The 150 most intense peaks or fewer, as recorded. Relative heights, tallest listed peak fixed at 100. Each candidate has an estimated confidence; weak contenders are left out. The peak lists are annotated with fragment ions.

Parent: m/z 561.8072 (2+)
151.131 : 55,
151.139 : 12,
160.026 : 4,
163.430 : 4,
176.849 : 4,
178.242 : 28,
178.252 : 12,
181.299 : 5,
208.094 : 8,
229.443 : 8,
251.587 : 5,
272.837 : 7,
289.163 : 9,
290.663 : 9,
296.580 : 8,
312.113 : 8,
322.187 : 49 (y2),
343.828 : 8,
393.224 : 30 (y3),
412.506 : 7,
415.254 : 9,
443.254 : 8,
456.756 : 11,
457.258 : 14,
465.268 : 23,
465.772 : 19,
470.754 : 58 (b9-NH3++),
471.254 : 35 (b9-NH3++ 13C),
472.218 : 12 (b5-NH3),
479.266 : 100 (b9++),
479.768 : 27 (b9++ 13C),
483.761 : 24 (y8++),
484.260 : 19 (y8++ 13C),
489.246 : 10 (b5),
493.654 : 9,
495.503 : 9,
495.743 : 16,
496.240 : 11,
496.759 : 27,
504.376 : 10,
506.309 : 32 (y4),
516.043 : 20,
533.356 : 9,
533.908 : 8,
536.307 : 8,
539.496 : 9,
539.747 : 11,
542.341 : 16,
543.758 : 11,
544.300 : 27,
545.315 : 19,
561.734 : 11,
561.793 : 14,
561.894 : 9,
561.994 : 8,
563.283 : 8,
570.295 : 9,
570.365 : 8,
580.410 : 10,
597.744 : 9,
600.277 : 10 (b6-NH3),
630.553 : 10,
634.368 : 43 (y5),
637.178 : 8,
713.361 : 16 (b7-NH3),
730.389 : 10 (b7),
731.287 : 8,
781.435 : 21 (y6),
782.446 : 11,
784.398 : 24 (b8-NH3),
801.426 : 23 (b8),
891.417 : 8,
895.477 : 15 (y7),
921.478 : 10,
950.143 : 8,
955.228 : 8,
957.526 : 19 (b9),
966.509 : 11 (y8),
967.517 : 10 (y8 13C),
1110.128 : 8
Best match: GVANFQLARF, almost certain
Calculated mass: 1121.5982 Da
Error: +1.5 ppm
Explained intensity: 47%
Backbone bonds with an ion: 8 of 9
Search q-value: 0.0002
Protein's organism: Homo sapiens
Precursor neutral mass: 1121.600 Da
Residues whose order the peaks leave open: G1-V2

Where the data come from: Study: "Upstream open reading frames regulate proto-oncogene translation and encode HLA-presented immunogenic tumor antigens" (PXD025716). Sample origin: Homo sapiens. Recorded for this sample: material: CD34-enriched hematopoietic progenitor cells from mobilized blood; clinical group: benign (no hematological malignancy); extract: HLA class I peptides (W6/32 immunoaffinity); method: nano-LC-MS/MS, Orbitrap Fusion Lumos, CID, positive. Peptides analyzed as is, no protease digest. The experiment used CID for fragmentation.